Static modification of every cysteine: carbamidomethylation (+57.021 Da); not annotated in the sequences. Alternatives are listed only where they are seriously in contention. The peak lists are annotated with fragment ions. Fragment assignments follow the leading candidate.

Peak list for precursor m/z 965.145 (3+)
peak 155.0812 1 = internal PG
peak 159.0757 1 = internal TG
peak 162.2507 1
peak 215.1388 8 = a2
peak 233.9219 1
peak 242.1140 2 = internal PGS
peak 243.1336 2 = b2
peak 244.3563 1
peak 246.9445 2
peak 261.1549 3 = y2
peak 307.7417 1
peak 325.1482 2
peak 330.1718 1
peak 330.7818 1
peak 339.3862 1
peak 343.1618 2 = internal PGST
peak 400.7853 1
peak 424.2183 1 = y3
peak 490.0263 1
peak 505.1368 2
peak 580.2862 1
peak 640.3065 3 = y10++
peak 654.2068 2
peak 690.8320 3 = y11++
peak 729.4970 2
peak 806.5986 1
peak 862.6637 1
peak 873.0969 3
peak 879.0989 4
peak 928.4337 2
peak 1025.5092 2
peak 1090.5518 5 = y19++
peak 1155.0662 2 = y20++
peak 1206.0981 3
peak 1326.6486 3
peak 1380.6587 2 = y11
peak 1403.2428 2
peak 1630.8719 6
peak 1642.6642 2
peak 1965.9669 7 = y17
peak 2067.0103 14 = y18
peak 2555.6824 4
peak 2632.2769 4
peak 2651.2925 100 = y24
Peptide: ELPGSTELTGSTNLITHYNLEQAYNK - high
Calculated mass: 2892.4141 Da; Cleavages seen: 9 of 25

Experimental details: Sample source (organism): Mus musculus. Recorded for this sample: material: RNA pull-down eluate from differentiated neuronal cell lysate; extract: desthiobiotinylated RNA affinity purification. Proteins were digested with trypsin. Recorded on Q Exactive HF. Charge deconvolution was applied to those fragments whose charge was readable.